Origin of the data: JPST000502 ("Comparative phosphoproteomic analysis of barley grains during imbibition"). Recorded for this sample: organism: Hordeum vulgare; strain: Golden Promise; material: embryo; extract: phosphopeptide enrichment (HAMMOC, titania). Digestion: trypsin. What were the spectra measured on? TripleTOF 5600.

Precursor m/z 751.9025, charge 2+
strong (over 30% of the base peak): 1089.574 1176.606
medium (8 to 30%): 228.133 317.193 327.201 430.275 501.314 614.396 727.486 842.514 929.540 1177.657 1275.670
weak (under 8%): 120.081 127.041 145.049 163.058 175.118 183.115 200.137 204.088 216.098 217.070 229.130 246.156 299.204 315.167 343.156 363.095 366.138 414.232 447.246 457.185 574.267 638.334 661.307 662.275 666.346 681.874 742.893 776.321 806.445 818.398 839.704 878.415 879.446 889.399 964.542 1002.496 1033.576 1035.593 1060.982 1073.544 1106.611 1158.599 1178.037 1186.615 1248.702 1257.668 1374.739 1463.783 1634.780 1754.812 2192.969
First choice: GAVVSC(+57.02)SDILALAAR
Estimated confidence: fair, 70%
Not ruled out: QVVSC(+57.02)SDILALAAR [speculative, 25%]
Different peptides fit this precursor.
Identified fragments (top candidate): [(175.118, "y_1"), (246.156, "y_2"), (317.193, "y_3"), (430.275, "y_4"), (501.314, "y_5"), (614.396, "y_6"), (727.486, "y_7"), (842.514, "y_8"), (929.540, "y_9"), (1089.574, "y_10"), (1176.606, "y_11"), (1275.670, "y_12"), (638.334, "y_12^2+"), (1374.739, "y_13"), (228.133, "b_3"), (327.201, "b_4"), (414.232, "b_5"), (574.267, "b_6"), (661.307, "b_7"), (776.321, "b_8"), (889.399, "b_9"), (1002.496, "b_10"), (1073.544, "b_11"), (1186.615, "b_12"), (1257.668, "b_13"), (229.130, "y_2-17"), (1158.599, "y_11-18"), (200.137, "a_3"), (742.893, "precursor-18^2+"), (363.095, "C(+57.02)SD internal")]